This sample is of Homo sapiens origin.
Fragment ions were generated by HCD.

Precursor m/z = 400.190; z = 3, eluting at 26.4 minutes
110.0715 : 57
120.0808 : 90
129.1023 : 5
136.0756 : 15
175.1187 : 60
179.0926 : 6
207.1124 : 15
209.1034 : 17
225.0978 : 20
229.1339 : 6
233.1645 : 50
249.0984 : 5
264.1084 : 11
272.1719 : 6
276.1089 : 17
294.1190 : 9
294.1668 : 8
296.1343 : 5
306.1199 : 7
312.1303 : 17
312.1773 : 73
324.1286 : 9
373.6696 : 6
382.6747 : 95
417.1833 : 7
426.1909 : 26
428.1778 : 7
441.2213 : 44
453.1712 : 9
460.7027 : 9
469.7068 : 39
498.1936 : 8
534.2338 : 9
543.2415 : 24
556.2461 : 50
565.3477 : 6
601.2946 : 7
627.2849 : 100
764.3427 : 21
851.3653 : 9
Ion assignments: y1 +R (175.1187), y2 +H (312.1773), y3 +E (441.2213), y4 +D (556.2461), y5 +A (627.2849), y6 +H (764.3427), y6^2+ (382.6747), y7^2+ +S (426.1909), y8^2+ +S (469.7068), y9^2+ +F (543.2415), y2-H2O (294.1668), y6-H2O^2+ (373.6696), y7-H2O^2+ (417.1833), y8-H2O^2+ (460.7027), y9-H2O^2+ (534.2338), a2 (233.1645), internal-HA (209.1034), internal-SH (225.0978), internal-SSH-H2O (294.1190), internal-SHA (296.1343), internal-SSH (312.1303), internal-HAD (324.1286), internal-HADE (453.1712), Imm-H (110.0715), Imm-F (120.0808)
Top candidate: LFSSHADEHR (very strong)
Modified residues: none
Elemental formula: C51H75N17O17
Share of listed intensity explained: 87%
Source protein: Ectonucleoside triphosphate diphosphohydrolase 7 (ENTPD7, Q9NQZ7)
Protein positions: 463-472